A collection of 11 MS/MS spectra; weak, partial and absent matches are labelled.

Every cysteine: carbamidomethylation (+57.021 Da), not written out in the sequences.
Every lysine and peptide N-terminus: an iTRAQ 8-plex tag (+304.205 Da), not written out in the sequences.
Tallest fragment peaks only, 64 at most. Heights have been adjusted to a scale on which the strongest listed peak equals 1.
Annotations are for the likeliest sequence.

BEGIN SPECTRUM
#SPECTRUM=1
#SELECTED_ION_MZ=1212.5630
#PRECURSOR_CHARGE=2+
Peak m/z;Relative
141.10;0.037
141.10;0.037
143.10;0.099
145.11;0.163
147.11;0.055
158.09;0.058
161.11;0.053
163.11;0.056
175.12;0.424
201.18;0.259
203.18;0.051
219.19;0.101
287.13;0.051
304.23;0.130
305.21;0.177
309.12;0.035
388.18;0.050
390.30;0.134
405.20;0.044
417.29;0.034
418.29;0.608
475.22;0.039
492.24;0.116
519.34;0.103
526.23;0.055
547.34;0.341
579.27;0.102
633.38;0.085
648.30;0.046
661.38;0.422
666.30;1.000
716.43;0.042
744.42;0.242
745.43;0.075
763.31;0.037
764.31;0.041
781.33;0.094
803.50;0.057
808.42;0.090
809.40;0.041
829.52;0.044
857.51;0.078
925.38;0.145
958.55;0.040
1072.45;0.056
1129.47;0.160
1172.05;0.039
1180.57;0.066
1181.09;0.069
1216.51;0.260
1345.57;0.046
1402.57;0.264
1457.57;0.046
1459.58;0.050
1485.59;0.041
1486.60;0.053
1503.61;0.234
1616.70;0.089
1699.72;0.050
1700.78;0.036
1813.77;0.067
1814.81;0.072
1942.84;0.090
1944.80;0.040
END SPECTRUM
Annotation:
175.12: y1 +R
405.20: y3 +TE
492.24: y4 +S
579.27: y5 +S
666.30: y6 +S
781.33: y7 +D
925.38: y9 +GS
1072.45: y10 +F
1129.47: y11 +G
1216.51: y12 +S
1402.57: y14 +GE
1503.61: y15 +T
1616.70: y16 +I
418.29: b1 +L
547.34: b2 +Q(deam)
661.38: b3 +N
808.42: b4 +M(ox)
158.09: y1-NH3
287.13: y2-NH3
388.18: y3-NH3
475.22: y4-NH3
648.30: y6-H2O
763.31: y7-H2O
764.31: y7-NH3
1485.59: y15-H2O
1486.60: y15-NH3
1699.72: y17-CH4SO
1813.77: y18-CH4SO
744.42: b4-CH4SO
857.51: b5-CH4SO
958.55: b6-CH4SO
390.30: a1
519.34: a2
633.38: a3
305.21: cleaved tag
Proposed sequence: LQ(deam)NM(ox)ITGESGFGSDSSSTER
Certainty: high
Close rivals: -
Order not shown by the fragments: G7-E8, G12-S13, T18-E19

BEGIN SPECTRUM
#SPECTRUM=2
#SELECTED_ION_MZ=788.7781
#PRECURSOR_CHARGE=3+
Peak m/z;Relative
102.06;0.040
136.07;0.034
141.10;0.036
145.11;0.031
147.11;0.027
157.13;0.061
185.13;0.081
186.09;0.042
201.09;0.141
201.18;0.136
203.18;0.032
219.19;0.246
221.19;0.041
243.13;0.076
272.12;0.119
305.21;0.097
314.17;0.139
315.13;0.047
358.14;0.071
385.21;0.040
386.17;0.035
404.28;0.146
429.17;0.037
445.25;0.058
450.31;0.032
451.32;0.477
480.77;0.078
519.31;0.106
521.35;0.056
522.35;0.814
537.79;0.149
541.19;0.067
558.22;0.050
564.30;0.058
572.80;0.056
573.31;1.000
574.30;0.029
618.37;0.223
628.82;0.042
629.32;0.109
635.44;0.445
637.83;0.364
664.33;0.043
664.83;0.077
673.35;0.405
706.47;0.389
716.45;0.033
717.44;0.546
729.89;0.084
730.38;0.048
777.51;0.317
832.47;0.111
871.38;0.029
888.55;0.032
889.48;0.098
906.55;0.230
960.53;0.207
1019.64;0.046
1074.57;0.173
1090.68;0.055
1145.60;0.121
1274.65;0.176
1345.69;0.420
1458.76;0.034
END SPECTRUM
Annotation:
451.32: y1 +K
522.35: y2 +A
635.44: y3 +I
706.47: y4 +A
777.51: y5 +A
906.55: y6 +E
1019.64: y7 +I
1090.68: y8 +A
404.28: b1 +V
519.31: b2 +D
618.37: b3 +V
717.44: b4 +V
832.47: b5 +N(deam)
889.48: b6 +G
960.53: b7 +A
1074.57: b8 +N
1145.60: b9 +A
1274.65: b10 +E
1345.69: b11 +A
1458.76: b12 +I
888.55: y6-H2O
157.13: int(AI-CO)
185.13: int(AI)
186.09: int(AN)
201.09: int(AE)
243.13: int(IE)
272.12: int(VN(deam)G)
314.17: int(DVV)
315.13: int(NAE)
358.14: int(N(deam)GAN)
385.21: int(AEAI)
386.17: int(ANAE)
102.06: Imm-E
305.21: cleaved tag
Proposed sequence: VDVVN(deam)GANAEAIEAAIAK
Certainty: high
Close rivals: -
Order not shown by the fragments: none

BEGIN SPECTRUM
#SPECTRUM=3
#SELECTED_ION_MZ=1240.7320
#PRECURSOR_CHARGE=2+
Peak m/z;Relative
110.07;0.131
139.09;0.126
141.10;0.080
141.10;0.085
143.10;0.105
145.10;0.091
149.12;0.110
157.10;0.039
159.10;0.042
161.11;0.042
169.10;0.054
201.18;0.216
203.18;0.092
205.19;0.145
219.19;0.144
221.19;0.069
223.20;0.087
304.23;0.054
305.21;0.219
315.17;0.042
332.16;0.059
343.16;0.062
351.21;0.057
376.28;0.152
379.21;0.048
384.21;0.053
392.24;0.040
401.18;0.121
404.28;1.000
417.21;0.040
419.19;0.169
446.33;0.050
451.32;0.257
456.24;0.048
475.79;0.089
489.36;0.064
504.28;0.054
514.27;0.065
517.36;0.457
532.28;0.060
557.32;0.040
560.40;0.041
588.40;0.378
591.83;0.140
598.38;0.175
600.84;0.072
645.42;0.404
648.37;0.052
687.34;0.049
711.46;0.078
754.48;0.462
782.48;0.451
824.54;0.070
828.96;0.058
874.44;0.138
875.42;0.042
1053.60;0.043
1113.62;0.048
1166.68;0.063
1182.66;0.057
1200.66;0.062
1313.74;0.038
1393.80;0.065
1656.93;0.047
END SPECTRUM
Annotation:
451.32: y1 +K
598.38: y2 +F
711.46: y3 +L
824.54: y4 +I
404.28: b1 +V
517.36: b2 +L
588.40: b3 +A
645.42: b4 +G
782.48: b5 +H
1113.62: b8 +PAY
1200.66: b9 +S
600.84: b9++
1313.74: b10 +I
1182.66: b9-H2O
591.83: b9-H2O++
648.37: b10-H2O++
376.28: a1
489.36: a2
560.40: a3
754.48: a5
141.10: int(PA-CO)
169.10: int(PA)
332.16: int(PAY)
343.16: int(LGGD)
379.21: int(LAGH)
419.19: int(PAYS)
110.07: Imm-H
305.21: cleaved tag
Proposed sequence: VLAGHPAYSILGGDILFK picked at isotope +1
Certainty: high
Close rivals: -
Order not shown by the fragments: P6-Y8, L11-D14

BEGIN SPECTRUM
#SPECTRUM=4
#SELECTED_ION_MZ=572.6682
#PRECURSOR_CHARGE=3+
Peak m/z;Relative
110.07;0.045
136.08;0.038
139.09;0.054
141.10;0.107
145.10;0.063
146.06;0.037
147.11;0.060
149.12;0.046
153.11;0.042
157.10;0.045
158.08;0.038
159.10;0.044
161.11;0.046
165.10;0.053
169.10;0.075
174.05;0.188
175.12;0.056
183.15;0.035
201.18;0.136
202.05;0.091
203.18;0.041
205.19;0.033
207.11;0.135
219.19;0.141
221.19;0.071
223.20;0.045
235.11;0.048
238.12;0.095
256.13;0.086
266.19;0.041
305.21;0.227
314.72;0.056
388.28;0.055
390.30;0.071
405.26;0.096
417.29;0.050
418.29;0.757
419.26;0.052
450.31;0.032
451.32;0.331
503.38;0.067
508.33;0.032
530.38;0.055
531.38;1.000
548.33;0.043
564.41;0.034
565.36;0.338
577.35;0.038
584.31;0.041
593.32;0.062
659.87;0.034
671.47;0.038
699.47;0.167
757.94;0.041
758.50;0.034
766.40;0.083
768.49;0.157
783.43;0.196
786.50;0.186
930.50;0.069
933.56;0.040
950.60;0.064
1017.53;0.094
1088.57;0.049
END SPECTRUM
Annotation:
451.32: y1 +K
565.36: y2 +N
783.43: y3 +W(diox)
930.50: y4 +F
1017.53: y5 +S
1088.57: y6 +A
593.32: y7++ +P
418.29: b1 +I
531.38: b2 +L
699.47: b4 +PA
786.50: b5 +S
933.56: b6 +F
548.33: y2-NH3
766.40: y3-NH3
584.31: y7-H2O++
768.49: b5-H2O
390.30: a1
503.38: a2
758.50: a5
141.10: int(PA-CO)
169.10: int(PA)
207.11: int(SF-CO)
235.11: int(SF)
238.12: int(PAS-H2O)
256.13: int(PAS)
305.21: cleaved tag
Proposed sequence: ILPASFW(diox)NK
Certainty: fairly high
Close rivals: -
Order not shown by the fragments: none

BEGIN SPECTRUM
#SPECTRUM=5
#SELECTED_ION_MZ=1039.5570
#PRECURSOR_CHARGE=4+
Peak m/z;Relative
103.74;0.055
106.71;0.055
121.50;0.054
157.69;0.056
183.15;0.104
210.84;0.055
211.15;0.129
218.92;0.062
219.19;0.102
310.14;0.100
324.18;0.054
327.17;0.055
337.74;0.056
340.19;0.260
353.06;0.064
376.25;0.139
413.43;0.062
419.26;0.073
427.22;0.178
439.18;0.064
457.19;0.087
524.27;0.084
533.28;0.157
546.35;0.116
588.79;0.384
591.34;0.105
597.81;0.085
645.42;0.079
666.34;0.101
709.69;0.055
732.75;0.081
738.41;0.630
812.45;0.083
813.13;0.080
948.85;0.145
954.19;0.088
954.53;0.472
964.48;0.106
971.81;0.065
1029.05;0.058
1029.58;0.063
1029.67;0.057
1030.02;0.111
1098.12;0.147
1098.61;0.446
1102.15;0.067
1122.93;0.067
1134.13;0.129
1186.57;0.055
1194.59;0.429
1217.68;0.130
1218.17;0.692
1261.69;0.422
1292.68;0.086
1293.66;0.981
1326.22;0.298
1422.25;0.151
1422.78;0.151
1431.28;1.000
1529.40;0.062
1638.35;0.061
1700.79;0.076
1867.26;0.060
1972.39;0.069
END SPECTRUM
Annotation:
1098.61: y14++
732.75: y14+++
1134.13: y15++ +A
1218.17: y17++ +PA
812.45: y17+++
1261.69: y18++ +S
1326.22: y19++ +E
1431.28: y21++ +PI
954.53: y21+++
419.26: b1 +N
591.34: b3 +AT
738.41: b4 +F
1194.59: b8
1293.66: b9 +V
1422.78: y21-NH3++
183.15: int(PI-CO)
211.15: int(PI)
340.19: int(PIE)
427.22: int(TEVP)
457.19: int(PETE)
524.27: int(PIESP)
Proposed sequence: NATFPETEVPIESPAAPLIVDEEKTESAEK picked at isotope +1
Certainty: fairly high
Close rivals: -
Order not shown by the fragments: A2-T3, P5-E8, P10-I11, P14-A15, P17-K30

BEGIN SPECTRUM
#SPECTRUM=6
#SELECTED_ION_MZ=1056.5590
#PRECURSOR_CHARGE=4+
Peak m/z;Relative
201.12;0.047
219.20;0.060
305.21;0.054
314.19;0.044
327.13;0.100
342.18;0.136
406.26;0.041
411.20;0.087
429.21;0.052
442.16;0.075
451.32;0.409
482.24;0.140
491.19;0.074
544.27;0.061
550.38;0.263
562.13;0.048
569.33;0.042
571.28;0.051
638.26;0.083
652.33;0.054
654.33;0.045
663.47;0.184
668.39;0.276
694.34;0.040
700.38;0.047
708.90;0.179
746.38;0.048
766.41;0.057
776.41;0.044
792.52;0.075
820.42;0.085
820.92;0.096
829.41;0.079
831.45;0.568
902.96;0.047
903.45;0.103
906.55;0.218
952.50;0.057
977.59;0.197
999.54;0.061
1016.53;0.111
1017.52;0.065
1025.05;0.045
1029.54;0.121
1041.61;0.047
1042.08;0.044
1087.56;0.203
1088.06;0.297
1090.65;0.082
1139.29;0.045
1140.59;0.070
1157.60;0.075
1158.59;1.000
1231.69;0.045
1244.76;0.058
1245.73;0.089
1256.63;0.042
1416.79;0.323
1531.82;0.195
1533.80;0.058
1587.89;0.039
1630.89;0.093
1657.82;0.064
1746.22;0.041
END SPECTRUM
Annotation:
451.32: y1 +K
550.38: y2 +V
663.47: y3 +L
792.52: y4 +E
906.55: y5 +N
977.59: y6 +A
1416.79: y10
708.90: y10++
1531.82: y11 +D
766.41: y11++
1630.89: y12 +V
1025.05: y16++
406.26: b1 +T
569.33: b2 +Y
668.39: b3 +V
831.45: b4 +Y
1029.54: b6 +PT
1158.59: b7 +E
1657.82: b12
700.38: y10-NH3++
1016.53: y16-NH3++
1140.59: b7-H2O
201.12: int(SI)
327.13: int(DPN)
342.18: int(PPF)
429.21: int(PPFS)
442.16: int(DPND)
Proposed sequence: TYVYPTEPPFSAFVGNVAFSIVDPNDLANELVK picked at isotope +1
Certainty: fairly high
Close rivals: TYVYPTEPPFSAFVGN(deam)VAFSIVDPNDLANELVK [very low]
The 1 Da shift has two readings: isotope or deamidation.
Order not shown by the fragments: P5-T6, P8-A12, F13-V17, A18-I21, P24-L27

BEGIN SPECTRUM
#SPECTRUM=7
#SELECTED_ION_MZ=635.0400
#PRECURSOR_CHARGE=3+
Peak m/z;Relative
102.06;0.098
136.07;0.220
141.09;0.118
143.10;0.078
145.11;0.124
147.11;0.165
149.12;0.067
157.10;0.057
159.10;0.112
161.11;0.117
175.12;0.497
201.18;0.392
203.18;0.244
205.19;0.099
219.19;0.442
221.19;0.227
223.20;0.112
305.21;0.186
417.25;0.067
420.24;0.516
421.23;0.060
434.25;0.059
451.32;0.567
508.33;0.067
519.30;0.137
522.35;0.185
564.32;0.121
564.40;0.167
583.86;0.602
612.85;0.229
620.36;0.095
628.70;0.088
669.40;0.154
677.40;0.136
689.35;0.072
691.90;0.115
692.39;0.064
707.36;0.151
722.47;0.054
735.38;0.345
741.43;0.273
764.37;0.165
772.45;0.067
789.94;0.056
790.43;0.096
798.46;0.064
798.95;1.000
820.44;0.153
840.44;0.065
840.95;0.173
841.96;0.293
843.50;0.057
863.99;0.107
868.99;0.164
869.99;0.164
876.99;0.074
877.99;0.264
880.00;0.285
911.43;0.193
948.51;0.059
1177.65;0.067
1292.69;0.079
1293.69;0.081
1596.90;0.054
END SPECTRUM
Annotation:
175.12: y1 +R
417.25: y3 +LE
564.32: y4 +F
677.40: y5 +L
583.86: y7++ +GK
691.90: y9++ +TD
741.43: y10++ +V
420.24: b1 +D
519.30: b2 +V
620.36: b3 +T
735.38: b4 +D
612.85: b6++ +GK
669.40: b7++ +L
863.99: b10++ +FLE
628.70: prec-NH3+++
102.06: Imm-E
305.21: cleaved tag
Proposed sequence: DVTDGKLFLER picked at isotope +2
Certainty: high
Close rivals: -
Order not shown by the fragments: G5-K6, L9-E10

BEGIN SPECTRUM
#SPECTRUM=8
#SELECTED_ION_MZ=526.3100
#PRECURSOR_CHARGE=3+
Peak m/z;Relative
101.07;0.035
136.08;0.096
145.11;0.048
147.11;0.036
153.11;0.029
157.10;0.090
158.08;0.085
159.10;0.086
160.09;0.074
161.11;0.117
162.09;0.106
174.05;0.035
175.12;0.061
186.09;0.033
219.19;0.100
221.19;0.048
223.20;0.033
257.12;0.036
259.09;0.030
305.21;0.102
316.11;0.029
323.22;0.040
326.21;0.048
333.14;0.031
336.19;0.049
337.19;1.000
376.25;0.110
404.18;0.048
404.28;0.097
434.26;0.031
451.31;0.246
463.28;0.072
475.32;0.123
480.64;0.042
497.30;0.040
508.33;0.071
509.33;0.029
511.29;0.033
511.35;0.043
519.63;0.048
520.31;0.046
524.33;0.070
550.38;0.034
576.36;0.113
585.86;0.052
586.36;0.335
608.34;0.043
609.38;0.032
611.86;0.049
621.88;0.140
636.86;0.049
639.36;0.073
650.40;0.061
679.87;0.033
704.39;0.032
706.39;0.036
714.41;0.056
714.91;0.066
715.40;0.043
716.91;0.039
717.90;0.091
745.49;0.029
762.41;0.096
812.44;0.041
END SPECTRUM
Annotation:
333.14: y3 +GQE
404.18: y4 +A
463.28: b2 +SA
576.36: b3 +L
586.36: b5++ +YK
621.88: b6++ +A
650.40: b7++ +G
714.41: b8++ +Q
259.09: y2-NH3
316.11: y3-NH3
519.63: prec-H2O+++
101.07: Imm-Q
136.08: Imm-Y
305.21: cleaved tag
Proposed sequence: SALYKAGQE picked at isotope +2
Certainty: high
Close rivals: -
Order not shown by the fragments: S1-A2, Y4-K5

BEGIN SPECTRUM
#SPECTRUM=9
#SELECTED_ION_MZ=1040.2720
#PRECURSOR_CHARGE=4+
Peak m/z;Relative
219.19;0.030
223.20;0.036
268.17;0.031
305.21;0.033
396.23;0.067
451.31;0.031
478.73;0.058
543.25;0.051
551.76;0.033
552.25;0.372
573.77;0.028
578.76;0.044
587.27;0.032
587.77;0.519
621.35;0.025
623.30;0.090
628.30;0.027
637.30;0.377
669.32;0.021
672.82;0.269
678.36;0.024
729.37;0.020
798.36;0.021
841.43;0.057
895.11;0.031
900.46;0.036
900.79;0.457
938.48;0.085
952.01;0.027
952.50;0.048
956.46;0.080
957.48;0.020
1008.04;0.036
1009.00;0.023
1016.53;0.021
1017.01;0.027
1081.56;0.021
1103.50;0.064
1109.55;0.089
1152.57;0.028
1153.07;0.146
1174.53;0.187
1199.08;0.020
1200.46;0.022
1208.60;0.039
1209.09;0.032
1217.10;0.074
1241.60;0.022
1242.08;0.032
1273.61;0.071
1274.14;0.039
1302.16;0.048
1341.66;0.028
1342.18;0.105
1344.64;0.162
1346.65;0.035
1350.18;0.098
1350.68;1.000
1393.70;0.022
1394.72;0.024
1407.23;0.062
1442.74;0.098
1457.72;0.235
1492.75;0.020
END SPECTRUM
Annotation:
451.31: y1 +K
952.01: y11++
1016.53: y12++ +E
1109.55: y14++ +GE
1153.07: y15++ +S
1217.10: y16++ +Q
1302.16: y18++ +GL
1350.68: y19++ +P
900.79: y19+++
1407.23: y20++ +L
938.48: y20+++
1442.74: y21++ +A
621.35: b4
678.36: b5 +G
841.43: b6 +Y
956.46: b7 +D
1103.50: b8 +M(ox)
1174.53: b9 +A
1273.61: b10 +V
1344.64: b11 +A
1457.72: b12 +L
1208.60: y16-NH3++
1341.66: y19-H2O++
1342.18: y19-NH3++
268.17: int(LPG)
396.23: int(PGLQ)
305.21: cleaved tag
Proposed sequence: GGTTGYDM(ox)AVALPGLQSGEEGDDDLFKENNK picked at isotope +1
Certainty: high
Close rivals: -
Order not shown by the fragments: G1-T4, G14-L15, G18-E19, G21-N30

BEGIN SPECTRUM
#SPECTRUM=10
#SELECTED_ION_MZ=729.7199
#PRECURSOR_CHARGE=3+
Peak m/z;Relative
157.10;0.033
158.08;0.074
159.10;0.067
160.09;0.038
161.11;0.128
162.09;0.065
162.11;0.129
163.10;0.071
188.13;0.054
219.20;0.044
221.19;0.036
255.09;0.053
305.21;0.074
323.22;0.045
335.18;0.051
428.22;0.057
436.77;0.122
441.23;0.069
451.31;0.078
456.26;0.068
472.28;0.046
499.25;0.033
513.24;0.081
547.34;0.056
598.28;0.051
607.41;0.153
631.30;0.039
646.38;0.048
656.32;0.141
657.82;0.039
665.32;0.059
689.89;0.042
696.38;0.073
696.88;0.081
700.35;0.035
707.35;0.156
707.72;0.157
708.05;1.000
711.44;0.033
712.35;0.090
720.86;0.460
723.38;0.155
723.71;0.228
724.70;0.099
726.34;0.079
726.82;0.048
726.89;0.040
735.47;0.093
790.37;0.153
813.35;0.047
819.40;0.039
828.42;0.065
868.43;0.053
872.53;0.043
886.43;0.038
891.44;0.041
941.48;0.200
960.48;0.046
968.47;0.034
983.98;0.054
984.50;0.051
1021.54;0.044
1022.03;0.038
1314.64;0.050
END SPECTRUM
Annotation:
451.31: y1 +K
607.41: y3 +GV
735.47: y4 +Q
872.53: y5 +H
436.77: y5++
472.28: y6++ +A
968.47: b7
1314.64: b10 +FQA
726.34: b11++ +H
790.37: b12++ +Q
868.43: b14++ +GV
708.05: prec-CH4SO+++
723.38: prec-H2O+++
723.71: prec-NH3+++
Proposed sequence: TGM(ox)EAASFQAHQGVK picked at isotope +1
Certainty: low
Close rivals: -

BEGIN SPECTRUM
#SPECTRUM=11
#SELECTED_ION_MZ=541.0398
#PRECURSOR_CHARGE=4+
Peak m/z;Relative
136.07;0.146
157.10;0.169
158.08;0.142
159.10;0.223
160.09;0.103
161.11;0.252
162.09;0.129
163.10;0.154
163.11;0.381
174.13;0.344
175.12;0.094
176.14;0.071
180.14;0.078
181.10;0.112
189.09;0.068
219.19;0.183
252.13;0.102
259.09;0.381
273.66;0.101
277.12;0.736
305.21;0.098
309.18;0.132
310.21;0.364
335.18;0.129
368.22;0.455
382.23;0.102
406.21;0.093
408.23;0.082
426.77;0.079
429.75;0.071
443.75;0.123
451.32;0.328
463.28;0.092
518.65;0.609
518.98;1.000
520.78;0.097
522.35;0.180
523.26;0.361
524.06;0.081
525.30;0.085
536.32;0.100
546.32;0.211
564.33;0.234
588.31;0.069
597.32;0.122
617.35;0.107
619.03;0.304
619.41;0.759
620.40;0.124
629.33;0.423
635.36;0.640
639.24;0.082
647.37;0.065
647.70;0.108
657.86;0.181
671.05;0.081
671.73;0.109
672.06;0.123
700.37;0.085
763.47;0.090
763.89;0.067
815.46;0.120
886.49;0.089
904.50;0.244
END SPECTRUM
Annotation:
451.32: y1 +K
522.35: y2 +A
619.41: y3 +P
310.21: y3++
629.33: y9++
763.89: y12++ +PTA
463.28: b2 +SA
564.33: b3 +T
635.36: b4 +A
904.50: b7 +PTA
597.32: y9-CH4SO++
546.32: b3-H2O
617.35: b4-H2O
815.46: b6-H2O
886.49: b7-H2O
639.24: int(PGYSSM(ox))
136.07: Imm-Y
305.21: cleaved tag
Proposed sequence: SATAPTAPGYSSM(ox)PAK
Certainty: low
Close rivals: SATAPTAP(ox)GYSSMPAK [very low]
The peaks do not settle the modification site.

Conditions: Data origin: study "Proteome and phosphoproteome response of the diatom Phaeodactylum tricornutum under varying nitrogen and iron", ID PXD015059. The sample originates from Phaeodactylum tricornutum. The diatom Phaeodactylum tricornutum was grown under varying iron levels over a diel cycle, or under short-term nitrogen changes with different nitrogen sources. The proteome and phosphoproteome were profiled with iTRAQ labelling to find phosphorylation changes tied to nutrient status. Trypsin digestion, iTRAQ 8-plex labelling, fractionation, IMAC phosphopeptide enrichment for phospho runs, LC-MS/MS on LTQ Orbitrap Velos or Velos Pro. Proteolysis: trypsin. Recorded on LTQ Orbitrap Velos.